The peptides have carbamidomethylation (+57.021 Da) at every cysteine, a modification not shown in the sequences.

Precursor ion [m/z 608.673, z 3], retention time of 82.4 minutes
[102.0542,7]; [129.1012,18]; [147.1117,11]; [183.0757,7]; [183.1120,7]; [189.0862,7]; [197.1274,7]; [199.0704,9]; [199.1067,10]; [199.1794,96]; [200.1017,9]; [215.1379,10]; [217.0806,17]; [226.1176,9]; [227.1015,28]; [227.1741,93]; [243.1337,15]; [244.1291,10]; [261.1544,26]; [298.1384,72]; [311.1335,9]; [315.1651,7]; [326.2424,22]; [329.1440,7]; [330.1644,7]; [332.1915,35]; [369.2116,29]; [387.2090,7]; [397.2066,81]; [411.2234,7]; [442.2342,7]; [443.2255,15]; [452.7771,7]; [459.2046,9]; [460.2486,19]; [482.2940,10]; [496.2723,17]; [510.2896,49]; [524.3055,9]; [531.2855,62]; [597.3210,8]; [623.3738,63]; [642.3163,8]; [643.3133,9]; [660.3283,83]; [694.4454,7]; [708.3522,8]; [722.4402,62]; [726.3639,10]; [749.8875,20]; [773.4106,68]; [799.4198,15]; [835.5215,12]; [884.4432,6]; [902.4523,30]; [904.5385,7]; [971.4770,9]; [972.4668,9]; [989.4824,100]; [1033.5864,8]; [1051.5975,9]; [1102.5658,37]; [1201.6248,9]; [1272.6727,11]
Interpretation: IIVPEAVISELEAQANK
Estimated probability: 99%
Mods: none
Elemental formula: C81H138N20O27
Cleavages seen: 14 of 16
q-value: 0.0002
Measured neutral mass: 1822.997 Da
Identified fragments: 102.0542 = E immonium, 129.1012 = y1-H2O, 147.1117 = y1, 189.0862 = int. SE-CO, 197.1274 = int. VP, 199.0704 = int. SE-H2O, 199.1067 = int. PE-CO, 199.1794 = a2, 200.1017 = int. AQ, 215.1379 = int. EL-CO, 217.0806 = int. SE, 227.1015 = int. PE, 227.1741 = b2, 243.1337 = int. EL, 244.1291 = y2-NH3, 261.1544 = y2, 298.1384 = int. PEA, 311.1335 = int. EAQ-H2O, 315.1651 = y3-NH3, 326.2424 = b3, 329.1440 = int. EAQ, 330.1644 = int. ISE, 332.1915 = y3, 387.2090 = y7²⁺, 397.2066 = int. VPEA, 443.2255 = y4-NH3, 459.2046 = int. SELE, 460.2486 = y4, 510.2896 = int. PEAVI, 531.2855 = y5, 597.3210 = int. PEAVIS, 623.3738 = b6, 642.3163 = y6-H2O, 660.3283 = y6, 694.4454 = a7, 722.4402 = b7, 749.8875 = y14²⁺, 773.4106 = y7, 799.4198 = y15²⁺, 835.5215 = b8, 884.4432 = y8-H2O, 902.4523 = y8, 904.5385 = b9-H2O, 971.4770 = y9-H2O, 972.4668 = y9-NH3, 989.4824 = y9, 1033.5864 = b10-H2O, 1051.5975 = b10, 1102.5658 = y10, 1201.6248 = y11, 1272.6727 = y12

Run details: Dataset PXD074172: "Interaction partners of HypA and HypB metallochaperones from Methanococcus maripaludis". Taxonomy: Methanococcus maripaludis. Experimental condition: material: Strep-Tactin affinity-purified protein complexes. The proteins were cleaved with trypsin. Recorded on Orbitrap Fusion Lumos.